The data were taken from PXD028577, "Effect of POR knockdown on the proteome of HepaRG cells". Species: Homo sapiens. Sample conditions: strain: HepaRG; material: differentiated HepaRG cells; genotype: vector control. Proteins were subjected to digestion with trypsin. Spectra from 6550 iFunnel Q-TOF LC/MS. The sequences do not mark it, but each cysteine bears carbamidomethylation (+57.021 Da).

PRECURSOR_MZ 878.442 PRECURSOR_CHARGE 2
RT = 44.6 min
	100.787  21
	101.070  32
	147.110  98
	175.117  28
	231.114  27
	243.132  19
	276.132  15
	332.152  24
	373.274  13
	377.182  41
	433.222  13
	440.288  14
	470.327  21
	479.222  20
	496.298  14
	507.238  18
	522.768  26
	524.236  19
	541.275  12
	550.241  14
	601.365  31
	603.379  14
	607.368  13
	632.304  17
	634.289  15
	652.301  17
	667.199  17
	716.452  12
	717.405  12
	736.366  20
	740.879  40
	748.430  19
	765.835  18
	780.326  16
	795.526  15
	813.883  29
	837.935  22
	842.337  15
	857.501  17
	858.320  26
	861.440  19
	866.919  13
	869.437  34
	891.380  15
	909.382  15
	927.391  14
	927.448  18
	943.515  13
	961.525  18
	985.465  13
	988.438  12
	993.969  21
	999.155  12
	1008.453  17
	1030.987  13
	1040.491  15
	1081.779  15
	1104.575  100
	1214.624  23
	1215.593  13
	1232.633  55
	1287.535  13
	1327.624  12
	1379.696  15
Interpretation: GAFTFQGSMIDMPLLK
Confidence in the match: confident
Could also be: none
Modified residues: none | Calculated monoisotopic mass: 1754.8735 Da | Intensity explained: 46% | Backbone bonds with an ion: 10 of 15 | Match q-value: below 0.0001 | From protein: Citramalyl-CoA lyase, mitochondrial (CLYBL, Q8N0X4) | Residues: 310-325
Ion assignments:
	100.787  21 [?]
	101.070  32 [a2]
	147.110  98 [y1]
	175.117  28 [?]
	231.114  27 [?]
	243.132  19 [?]
	276.132  15 [b3]
	332.152  24 [?]
	373.274  13 [y3]
	377.182  41 [b4]
	433.222  13 [?]
	440.288  14 [?]
	470.327  21 [y4]
	479.222  20 [?]
	496.298  14 [?]
	507.238  18 [?]
	522.768  26 [?]
	524.236  19 [b5]
	541.275  12 [?]
	550.241  14 [?]
	601.365  31 [y5]
	603.379  14 [?]
	607.368  13 [?]
	632.304  17 [?]
	634.289  15 [b6-H2O]
	652.301  17 [b6]
	667.199  17 [?]
	716.452  12 [?]
	717.405  12 [?]
	736.366  20 [?]
	740.879  40 [y13^2]
	748.430  19 [?]
	765.835  18 [?]
	780.326  16 [?]
	795.526  15 [?]
	813.883  29 [?]
	837.935  22 [?]
	842.337  15 [?]
	857.501  17 [?]
	858.320  26 [?]
	861.440  19 [?]
	866.919  13 [?]
	869.437  34 [precursor-H2O^2]
	891.380  15 [?]
	909.382  15 [b9-H2O]
	927.391  14 [b9]
	927.448  18 [?]
	943.515  13 [y8-NH3]
	961.525  18 [?]
	985.465  13 [?]
	988.438  12 [?]
	993.969  21 [?]
	999.155  12 [?]
	1008.453  17 [?]
	1030.987  13 [?]
	1040.491  15 [b10]
	1081.779  15 [?]
	1104.575  100 [y10]
	1214.624  23 [y11-H2O]
	1215.593  13 [y11-NH3]
	1232.633  55 [y11]
	1287.535  13 [?]
	1327.624  12 [?]
	1379.696  15 [y12]